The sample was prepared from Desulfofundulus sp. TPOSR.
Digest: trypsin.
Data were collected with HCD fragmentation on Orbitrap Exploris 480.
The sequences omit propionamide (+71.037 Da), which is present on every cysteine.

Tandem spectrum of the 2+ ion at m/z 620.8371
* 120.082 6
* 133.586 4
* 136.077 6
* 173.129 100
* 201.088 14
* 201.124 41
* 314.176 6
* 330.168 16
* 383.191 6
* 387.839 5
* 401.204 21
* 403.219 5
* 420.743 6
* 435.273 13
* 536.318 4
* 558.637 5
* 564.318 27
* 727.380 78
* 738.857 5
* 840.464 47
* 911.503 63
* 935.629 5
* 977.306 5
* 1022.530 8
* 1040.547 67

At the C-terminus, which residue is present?
Arginine, R.

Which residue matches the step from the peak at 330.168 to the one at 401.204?
The two peaks differ by 71.036; this matches alanine (A), residue mass 71.037.

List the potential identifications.
SLEALYELFR [0.99]

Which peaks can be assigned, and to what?
435.273 y(3), 564.318 y(4), 727.380 y(5), 840.464 y(6), 911.503 y(7), 1040.547 y(8), 201.124 b(2), 330.168 b(3), 401.204 b(4), 1022.530 y(8)-H2O, 383.191 b(4)-H2O, 173.129 a(2), 201.088 internal EA, 120.082 imm(F), 136.077 imm(Y)

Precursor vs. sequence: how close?
The calculated m/z equals 620.8322; accordingly, the error equals +7.8 ppm.

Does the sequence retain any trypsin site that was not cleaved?
The peptide contains none.